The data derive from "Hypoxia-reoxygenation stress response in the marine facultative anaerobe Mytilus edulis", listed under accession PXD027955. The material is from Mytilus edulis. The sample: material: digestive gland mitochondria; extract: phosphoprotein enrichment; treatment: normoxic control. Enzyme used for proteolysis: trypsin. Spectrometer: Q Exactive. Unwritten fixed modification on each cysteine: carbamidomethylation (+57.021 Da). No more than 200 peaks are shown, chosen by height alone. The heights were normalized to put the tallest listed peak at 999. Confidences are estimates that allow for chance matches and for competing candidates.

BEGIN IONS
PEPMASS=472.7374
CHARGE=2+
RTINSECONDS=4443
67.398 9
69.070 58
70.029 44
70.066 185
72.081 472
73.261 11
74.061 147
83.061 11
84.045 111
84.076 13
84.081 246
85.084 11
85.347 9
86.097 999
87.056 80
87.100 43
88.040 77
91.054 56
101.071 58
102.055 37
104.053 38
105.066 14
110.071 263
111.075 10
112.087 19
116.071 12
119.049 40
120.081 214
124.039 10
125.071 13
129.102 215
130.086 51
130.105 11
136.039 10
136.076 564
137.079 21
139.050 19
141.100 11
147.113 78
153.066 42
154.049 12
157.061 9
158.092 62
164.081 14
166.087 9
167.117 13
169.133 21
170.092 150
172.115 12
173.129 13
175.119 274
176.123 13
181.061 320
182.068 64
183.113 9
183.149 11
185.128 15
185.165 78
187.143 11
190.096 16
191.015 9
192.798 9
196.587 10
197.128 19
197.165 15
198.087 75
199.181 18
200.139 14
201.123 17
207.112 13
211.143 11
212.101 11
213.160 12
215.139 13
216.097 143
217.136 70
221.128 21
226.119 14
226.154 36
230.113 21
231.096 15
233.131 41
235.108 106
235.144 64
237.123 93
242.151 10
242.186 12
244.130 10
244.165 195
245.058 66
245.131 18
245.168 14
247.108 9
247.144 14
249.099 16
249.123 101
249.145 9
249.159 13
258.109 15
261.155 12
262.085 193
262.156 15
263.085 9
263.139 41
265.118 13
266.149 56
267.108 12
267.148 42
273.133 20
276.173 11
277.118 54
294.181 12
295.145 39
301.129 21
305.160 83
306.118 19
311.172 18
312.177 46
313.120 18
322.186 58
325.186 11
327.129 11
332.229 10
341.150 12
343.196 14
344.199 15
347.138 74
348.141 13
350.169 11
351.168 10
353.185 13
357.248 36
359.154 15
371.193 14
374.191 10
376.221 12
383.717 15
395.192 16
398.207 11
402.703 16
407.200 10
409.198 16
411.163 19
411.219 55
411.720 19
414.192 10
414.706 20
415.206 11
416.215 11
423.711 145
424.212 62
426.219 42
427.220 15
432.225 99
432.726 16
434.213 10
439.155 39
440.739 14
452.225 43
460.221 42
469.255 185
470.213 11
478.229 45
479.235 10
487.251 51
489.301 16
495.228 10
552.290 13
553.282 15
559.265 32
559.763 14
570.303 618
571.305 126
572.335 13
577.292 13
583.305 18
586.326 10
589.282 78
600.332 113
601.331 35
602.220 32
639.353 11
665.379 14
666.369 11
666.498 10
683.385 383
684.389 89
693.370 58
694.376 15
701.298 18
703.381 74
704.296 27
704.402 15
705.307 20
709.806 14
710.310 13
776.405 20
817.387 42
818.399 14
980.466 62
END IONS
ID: NM(+15.99)ITFFR, 99%
Elemental formula: C43H65N11O11S | Precursor error: +1.8 ppm | Share of listed intensity explained: 35% | Bonds covered: 5 of 6 | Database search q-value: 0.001 | From protein: DUOX (MEDL_49121, A0A8S3TS27) | Residues: 609-615 | Species: Mytilus edulis | Precursor neutral mass: 943.460 Da | Order taken from the database: N1-M2
Fragment assignments:
mz,ion
86.097,immonium L/I
570.303,y4
683.385,y5
175.119,y1
120.081,immonium F
262.085,b2
469.255,y3
74.061,immonium T
571.305,y4 isotope
684.389,y5 isotope
305.160,y2-NH3
87.056,a1
198.087,b2-CH4SO
245.058,b2-NH3
158.092,y1-NH3
322.186,y2
87.100,immonium L/I isotope
452.225,y3-NH3
104.053,immonium M
112.087,immonium R-NH3
311.172,b3-CH4SO
665.379,y5-H2O
440.739,parent-CH4SO++
176.123,y1 isotope
552.290,y4-H2O
407.200,y6-NH3++